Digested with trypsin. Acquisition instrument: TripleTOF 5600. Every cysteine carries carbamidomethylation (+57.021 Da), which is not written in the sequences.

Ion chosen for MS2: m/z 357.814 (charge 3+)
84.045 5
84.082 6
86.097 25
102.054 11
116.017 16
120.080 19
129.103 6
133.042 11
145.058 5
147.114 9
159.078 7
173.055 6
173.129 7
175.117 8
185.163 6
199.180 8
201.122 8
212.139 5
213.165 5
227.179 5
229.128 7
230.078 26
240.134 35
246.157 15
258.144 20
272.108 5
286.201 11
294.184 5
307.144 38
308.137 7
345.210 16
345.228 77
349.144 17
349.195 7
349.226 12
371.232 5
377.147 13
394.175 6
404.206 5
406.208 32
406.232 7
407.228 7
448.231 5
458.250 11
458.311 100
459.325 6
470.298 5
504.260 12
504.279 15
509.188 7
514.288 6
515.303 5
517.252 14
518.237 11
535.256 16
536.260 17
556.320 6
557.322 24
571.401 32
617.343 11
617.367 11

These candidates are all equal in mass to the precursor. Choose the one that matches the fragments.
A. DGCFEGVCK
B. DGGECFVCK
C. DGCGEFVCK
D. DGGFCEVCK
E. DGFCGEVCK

Answer: D (DGGFCEVCK). How many b and y ions match? 4 for A, 5 for B, 4 for C, 7 for D and 5 for E.

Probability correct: 99%
Fragment assignments: 84.05 imm E-H2O; 84.08 imm K-NH3; 102.05 imm E; 120.08 imm F; 129.10 y1-H2O; 133.04 imm C(cam); 145.06 a2; 147.11 y1; 173.06 b2; 230.08 b3; 307.14 y2; 377.15 b4; 406.21 y3; 517.25 y4-H2O; 518.24 y4-NH3; 535.26 y4